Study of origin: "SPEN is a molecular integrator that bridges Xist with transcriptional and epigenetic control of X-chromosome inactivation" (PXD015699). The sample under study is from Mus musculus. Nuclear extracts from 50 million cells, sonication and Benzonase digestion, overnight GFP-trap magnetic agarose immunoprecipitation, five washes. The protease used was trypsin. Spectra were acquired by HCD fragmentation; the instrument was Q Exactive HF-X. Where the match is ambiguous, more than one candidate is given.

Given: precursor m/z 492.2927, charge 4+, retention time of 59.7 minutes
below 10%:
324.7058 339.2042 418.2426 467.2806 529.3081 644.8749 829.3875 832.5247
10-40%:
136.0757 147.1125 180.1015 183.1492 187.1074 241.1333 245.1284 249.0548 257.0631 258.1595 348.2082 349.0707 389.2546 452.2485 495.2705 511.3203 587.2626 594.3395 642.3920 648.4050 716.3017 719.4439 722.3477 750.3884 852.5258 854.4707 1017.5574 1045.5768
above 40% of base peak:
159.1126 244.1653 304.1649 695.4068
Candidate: LGSHLQNLATVIAPIYKK (0.90)
Mods: none | Chemical formula: C91H152N24O24 | Calculated monoisotopic mass: 1965.1411 Da | Mass error: +0.3 ppm | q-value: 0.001 | Protein's organism: Mus musculus
Assignments:
648.4050,y5
136.0757,Y immonium
147.1125,y1
719.4439,y6
750.3884,b7
832.5247,y7
324.7058,y5(2+)